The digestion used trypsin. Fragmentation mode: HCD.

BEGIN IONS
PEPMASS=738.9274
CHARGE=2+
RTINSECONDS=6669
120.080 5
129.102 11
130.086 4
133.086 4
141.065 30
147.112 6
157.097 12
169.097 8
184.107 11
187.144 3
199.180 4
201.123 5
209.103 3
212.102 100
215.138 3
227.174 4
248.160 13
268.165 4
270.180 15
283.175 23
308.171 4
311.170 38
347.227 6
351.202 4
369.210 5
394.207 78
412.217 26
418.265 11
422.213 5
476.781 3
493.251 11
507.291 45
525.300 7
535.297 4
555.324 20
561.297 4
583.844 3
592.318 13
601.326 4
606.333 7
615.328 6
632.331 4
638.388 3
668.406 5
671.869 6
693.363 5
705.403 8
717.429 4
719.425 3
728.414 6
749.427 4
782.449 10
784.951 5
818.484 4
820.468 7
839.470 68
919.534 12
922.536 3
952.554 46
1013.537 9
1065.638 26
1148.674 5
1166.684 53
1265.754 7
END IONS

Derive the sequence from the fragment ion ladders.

The precursor ion at m/z 738.9274 carries charge 2+, so its neutral mass is 1475.840 Da.

The y series is read from the C-terminus and starts from water plus a proton (19.018):
y1 147.112: +128.094 = K
y2 248.160: +101.048 = T
y3 347.227: +99.067 = V
y4 418.265: +71.038 = A
y5 555.324: +137.059 = H
y6 668.406: +113.082 = L/I
y7 782.449: +114.043 = N
y8 839.470: +57.021 = G
y9 952.554: +113.084 = L/I
y10 1065.638: +113.084 = L/I
y11 1166.684: +101.046 = T
y12 1265.754: +99.070 = V
Last y -> MH+ (whole peptide): 211.09 = a gap (could be N + P, in either order)

b ions, from the N-terminus, starting at a proton (1.007):
b1 141.065: +140.058 = P with the terminal +43.01
b2 212.102: +71.037 = A
b3 311.170: +99.068 = V
b4 412.217: +101.047 = T
b5 525.300: +113.083 = L/I
b6 638.388: +113.088 = L/I
b? 922.536: +284.148 = a gap (could be Q + R, in either order)

Matched peptide: [Carbamyl]-PAVTLLGNIHAVTK. Calculated mass: 1475.846 Da. The steps do not tell L from I, so the letters chosen there are not shown by the ladders.

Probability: 0.99
Fragment matches:
mz,ion
147.112,y1
248.160,y2
347.227,y3
418.265,y4
555.324,y5
668.406,y6
782.449,y7
839.470,y8
952.554,y9
476.781,y9(2+)
1065.638,y10
1166.684,y11
583.844,y11(2+)
1265.754,y12
141.065,b1
212.102,b2
311.170,b3
412.217,b4
525.300,b5
638.388,b6
922.536,b9
129.102,y1-H2O
130.086,y1-NH3
1148.674,y11-H2O
394.207,b4-H2O
507.291,b5-H2O
184.107,a2
283.175,a3
187.144,internal-TL-CO
199.180,internal-LL-CO
201.123,internal-VT
209.103,internal-HA
215.138,internal-TL
227.174,internal-LL
308.171,internal-HAV
422.213,internal-GNIH